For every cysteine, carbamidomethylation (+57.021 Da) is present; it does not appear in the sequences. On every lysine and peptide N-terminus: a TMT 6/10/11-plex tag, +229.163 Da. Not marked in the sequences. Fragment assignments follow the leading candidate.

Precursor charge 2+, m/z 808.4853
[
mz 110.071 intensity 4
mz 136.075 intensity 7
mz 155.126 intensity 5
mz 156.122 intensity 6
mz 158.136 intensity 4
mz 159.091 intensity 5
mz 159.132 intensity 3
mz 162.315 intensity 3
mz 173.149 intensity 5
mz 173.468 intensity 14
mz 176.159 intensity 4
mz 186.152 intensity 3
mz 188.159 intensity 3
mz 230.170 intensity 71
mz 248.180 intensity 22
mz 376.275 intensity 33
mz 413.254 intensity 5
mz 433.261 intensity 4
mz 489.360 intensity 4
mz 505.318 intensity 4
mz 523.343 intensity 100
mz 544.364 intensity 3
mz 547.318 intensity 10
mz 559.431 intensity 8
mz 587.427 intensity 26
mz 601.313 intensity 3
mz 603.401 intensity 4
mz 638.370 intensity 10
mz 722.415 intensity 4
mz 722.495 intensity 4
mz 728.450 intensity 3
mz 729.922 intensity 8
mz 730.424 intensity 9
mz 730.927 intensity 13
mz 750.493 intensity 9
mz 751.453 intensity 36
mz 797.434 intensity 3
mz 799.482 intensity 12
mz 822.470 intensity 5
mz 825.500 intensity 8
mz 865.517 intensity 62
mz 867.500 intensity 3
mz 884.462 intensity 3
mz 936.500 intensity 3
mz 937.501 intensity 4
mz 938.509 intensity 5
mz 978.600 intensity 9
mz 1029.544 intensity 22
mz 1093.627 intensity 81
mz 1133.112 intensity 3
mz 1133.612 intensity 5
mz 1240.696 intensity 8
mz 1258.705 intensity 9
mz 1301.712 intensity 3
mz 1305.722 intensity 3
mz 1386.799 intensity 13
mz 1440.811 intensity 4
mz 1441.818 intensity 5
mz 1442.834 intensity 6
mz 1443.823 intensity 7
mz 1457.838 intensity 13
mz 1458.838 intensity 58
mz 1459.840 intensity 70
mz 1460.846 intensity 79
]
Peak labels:
- 376.275: y1+
- 523.343: y2+
- 638.370: y3+
- 751.453: y4+
- 1029.544: y6+
- 587.427: b1+
- 750.493: b2+
- 865.517: b3+
- 978.600: b4+
- 1093.627: b5+
- 547.318: b5++
- 1240.696: b6+
- 559.431: a1+
- 722.495: a2+
- 799.482: prec-H2O++
- 136.075: imm(Y)
- 230.170: cleaved tag
Shortlist:
* KYDLDFK (99%)
Elemental formula: C68[13C]12H125N12[15N]3O19; Calculated mass: 1614.9590 Da; Precursor mass error: -1.8 ppm; Matched intensity: 53%; Backbone bonds with an ion: 6 of 6; Measured neutral mass: 1614.956 Da

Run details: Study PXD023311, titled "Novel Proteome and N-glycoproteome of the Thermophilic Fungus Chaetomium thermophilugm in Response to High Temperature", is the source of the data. The sample derives from Thermochaetoides thermophila. Sample details: strain: CGMCC 3.17990; material: mycelium; medium: CCM medium; time: 3 days growth; temperature: 30, 50 and 55 °C mixed in one TMT set; fraction: 9. Protease: trypsin. Spectra were acquired by HCD fragmentation; the instrument was Q Exactive Plus.